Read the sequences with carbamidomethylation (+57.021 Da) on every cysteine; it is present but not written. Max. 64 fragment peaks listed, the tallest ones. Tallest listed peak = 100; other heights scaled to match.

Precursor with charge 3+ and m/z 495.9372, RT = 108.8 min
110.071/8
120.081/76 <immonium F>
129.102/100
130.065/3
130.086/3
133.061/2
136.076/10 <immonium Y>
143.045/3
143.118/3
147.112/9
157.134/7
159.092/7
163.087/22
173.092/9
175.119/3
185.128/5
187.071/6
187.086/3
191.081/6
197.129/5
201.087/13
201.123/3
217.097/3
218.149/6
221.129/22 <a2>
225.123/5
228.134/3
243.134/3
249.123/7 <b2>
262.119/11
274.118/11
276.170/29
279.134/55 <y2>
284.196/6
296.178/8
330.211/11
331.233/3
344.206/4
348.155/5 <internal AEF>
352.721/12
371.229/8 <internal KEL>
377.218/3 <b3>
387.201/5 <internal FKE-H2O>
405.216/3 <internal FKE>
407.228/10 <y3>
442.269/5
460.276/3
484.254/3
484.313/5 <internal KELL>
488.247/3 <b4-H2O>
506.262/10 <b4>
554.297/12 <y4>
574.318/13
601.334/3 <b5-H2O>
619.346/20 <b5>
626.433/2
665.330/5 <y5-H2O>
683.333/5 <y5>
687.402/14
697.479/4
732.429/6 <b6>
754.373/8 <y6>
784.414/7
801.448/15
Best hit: TFKELLAEFKPY
Est. probability: 0.99
Backbone bonds with an ion: 9 of 11
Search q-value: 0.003
From protein: TCTP domain-containing protein (NEMVEDRAFT_v1g132059, A7SUA9)
Location: 45-56
Observed mass: 1484.790 Da
Stretches of unproven order: T1-F2, P11-Y12

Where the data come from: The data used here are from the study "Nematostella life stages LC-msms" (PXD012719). The sample was sourced from Nematostella vectensis. The digestion used trypsin. The measurements used Q Exactive as the mass spectrometer and HCD for fragmentation.